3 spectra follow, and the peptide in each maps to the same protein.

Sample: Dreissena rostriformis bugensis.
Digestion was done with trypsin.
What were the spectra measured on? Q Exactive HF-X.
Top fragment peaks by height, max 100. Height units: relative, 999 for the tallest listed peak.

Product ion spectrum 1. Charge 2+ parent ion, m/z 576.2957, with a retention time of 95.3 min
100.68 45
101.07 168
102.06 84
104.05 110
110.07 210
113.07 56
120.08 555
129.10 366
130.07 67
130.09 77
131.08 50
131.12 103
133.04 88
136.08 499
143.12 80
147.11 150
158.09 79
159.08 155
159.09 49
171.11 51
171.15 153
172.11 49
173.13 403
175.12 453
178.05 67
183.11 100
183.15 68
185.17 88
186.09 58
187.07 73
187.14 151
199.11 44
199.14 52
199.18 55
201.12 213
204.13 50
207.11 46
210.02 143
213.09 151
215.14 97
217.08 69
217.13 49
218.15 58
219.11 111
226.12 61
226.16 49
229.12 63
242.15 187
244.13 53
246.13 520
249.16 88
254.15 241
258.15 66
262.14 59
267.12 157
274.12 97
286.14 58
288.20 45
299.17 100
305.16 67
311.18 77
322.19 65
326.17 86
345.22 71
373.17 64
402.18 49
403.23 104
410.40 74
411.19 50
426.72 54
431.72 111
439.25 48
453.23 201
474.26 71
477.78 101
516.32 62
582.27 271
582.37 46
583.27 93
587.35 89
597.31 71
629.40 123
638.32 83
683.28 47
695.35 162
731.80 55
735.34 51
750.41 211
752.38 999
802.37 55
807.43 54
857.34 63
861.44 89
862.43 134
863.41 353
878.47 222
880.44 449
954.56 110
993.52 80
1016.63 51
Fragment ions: y1 +R 175.12; y2 +F 322.19; y3 +M 453.23; y4 +E 582.27; y5 +I 695.35; y6 +G 752.38; y7 +Q 880.44; y8 +I 993.52; b2 +GT 159.08; y1-17 158.09; y2-17 305.16; y7-18 862.43; y7-17 863.41; y7-18^2 431.72; b3-18 254.15; a2 131.08; int IQG 299.17; immonium Q 101.07; immonium E 102.06; immonium M 104.05; immonium F 120.08
Leading candidate: GTIQGIEMFR, 99%

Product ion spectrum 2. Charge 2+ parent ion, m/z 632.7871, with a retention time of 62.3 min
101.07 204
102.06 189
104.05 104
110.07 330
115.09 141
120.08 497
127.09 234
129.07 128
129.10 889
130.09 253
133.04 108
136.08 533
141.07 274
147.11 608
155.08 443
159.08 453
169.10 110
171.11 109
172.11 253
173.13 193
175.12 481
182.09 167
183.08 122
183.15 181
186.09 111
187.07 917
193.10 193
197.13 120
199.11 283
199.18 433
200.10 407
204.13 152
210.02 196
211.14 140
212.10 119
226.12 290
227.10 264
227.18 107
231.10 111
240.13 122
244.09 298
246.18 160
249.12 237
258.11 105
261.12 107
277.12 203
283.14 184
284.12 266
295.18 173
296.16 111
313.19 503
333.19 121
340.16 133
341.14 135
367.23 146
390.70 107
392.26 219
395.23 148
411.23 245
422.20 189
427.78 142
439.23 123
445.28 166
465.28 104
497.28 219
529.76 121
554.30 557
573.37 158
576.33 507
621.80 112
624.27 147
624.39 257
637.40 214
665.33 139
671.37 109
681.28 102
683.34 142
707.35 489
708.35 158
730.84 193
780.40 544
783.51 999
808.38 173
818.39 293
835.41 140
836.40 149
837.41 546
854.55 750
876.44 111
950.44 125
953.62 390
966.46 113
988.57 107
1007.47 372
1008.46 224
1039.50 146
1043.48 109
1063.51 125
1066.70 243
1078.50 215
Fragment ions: y1 +K 147.11; y2 +V 246.18; y5 +GC(+57.02)L 576.33; y6 +M 707.35; y7 +Q 835.41; y8 +D 950.44; y9 +G 1007.47; y10 +A 1078.50; b2 +GE 187.07; b3 +A 258.11; y1-18 129.10; y1-17 130.09; y7-17 818.39; a2 159.08; prec-17^2 624.27; immonium Q 101.07; immonium E 102.06; immonium M 104.05; immonium C(cam) 133.04
Leading candidate: GEAGDQMGC(+57.02)LVK, 99%

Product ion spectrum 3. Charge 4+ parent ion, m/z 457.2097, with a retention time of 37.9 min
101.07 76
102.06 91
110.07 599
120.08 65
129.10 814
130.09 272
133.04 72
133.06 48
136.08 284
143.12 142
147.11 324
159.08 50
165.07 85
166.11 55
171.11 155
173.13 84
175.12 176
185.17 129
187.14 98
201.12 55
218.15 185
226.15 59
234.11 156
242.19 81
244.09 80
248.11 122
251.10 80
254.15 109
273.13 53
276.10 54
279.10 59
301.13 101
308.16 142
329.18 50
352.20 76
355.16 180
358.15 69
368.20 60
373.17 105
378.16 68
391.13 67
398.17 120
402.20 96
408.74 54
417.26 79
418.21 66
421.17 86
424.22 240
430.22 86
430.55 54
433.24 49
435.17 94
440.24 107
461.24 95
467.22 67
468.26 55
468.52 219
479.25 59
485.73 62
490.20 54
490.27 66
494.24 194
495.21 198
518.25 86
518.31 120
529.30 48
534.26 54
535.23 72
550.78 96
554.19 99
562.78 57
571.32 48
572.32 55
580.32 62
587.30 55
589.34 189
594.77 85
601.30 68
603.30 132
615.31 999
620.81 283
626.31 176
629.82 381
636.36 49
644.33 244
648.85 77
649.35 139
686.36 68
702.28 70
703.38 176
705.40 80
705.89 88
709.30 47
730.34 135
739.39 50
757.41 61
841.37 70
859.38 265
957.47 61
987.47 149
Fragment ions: y1 +K 147.11; y8 957.47; y8^2 479.25; y9^3 +C(+57.02) 373.17; b2 +HY 301.13; b3 +G 358.15; b4 +H 495.21; b4^2 248.11; b6 +VD 709.30; b6^2 355.16; b7^2 +C(+57.02) 435.17; b12^2 702.28; b12^3 468.52; y1-18 129.10; y1-17 130.09; y2-18 242.19; a2 273.13; a4 467.22; int PGHQD 535.23; immonium Q 101.07; immonium H 110.07; immonium C(cam) 133.04; immonium Y 136.08
Leading candidate: HYGHVDC(+57.02)PGHQDYIK, 90%

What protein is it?
Elongation factor Tu (DPMN_118685, A0A9D4GGW5, Dreissena polymorpha).

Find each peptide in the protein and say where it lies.
HYGHVDCPGHQDYIK (121-135), GTIQGIEMFR (300-309), GEAGDQMGCLVK (315-326).

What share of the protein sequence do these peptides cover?
Sequence coverage is 8% (37 of 465 residues).